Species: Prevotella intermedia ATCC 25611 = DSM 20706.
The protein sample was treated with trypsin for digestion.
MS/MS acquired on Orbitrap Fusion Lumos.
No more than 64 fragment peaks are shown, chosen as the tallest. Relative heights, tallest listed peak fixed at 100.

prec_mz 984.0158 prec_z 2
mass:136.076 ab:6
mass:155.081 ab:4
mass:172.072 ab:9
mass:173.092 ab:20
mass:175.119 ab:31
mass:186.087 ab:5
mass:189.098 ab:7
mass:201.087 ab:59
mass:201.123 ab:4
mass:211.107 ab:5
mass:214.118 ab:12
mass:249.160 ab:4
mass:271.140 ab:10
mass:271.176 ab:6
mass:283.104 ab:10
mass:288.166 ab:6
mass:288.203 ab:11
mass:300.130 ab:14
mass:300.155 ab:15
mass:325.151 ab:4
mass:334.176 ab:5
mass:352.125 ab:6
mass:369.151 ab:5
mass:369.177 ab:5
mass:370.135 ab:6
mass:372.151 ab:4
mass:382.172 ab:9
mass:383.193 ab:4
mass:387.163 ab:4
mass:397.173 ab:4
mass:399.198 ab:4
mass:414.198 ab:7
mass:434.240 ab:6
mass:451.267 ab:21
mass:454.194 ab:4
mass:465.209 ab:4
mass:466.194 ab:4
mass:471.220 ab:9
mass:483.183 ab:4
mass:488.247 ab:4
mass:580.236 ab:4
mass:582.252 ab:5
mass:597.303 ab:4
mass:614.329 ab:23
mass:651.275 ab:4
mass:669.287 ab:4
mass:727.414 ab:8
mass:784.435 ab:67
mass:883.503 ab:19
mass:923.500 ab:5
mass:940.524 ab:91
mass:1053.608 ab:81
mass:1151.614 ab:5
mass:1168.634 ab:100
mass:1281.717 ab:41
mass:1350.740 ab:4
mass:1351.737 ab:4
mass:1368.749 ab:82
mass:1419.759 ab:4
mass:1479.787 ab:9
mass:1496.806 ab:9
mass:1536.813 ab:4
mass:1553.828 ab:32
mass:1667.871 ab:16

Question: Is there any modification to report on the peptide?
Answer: No, nothing to report.

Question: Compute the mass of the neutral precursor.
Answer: By the relation M = (m/z − 1.00728) × 2, M is 1966.017 Da.

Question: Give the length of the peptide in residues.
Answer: A total of 18 residues.

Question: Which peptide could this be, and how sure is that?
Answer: AEVNGQSIDLGVGLYYIR - firm

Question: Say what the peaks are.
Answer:
mz,ion
175.119,y1
288.203,y2
451.267,y3
614.329,y4
727.414,y5
784.435,y6
883.503,y7
940.524,y8
1053.608,y9
1168.634,y10
1281.717,y11
1368.749,y12
1496.806,y13
1553.828,y14
1667.871,y15
201.087,b2
300.155,b3
414.198,b4
471.220,b5
271.176,y2-NH3
434.240,y3-NH3
597.303,y4-NH3
923.500,y8-NH3
1151.614,y10-NH3
1350.740,y12-H2O
1479.787,y13-NH3
1536.813,y14-NH3
397.173,b4-NH3
454.194,b5-NH3
582.252,b6-NH3
669.287,b7-NH3
173.092,a2
172.072,internal NG
186.087,internal GQ
201.123,internal SI
214.118,internal VN
271.140,internal VNG
300.130,internal NGQ
334.176,internal GLY
387.163,internal NGQS
399.198,internal VNGQ
136.076,Y immonium
1351.737,y12-H2O 13C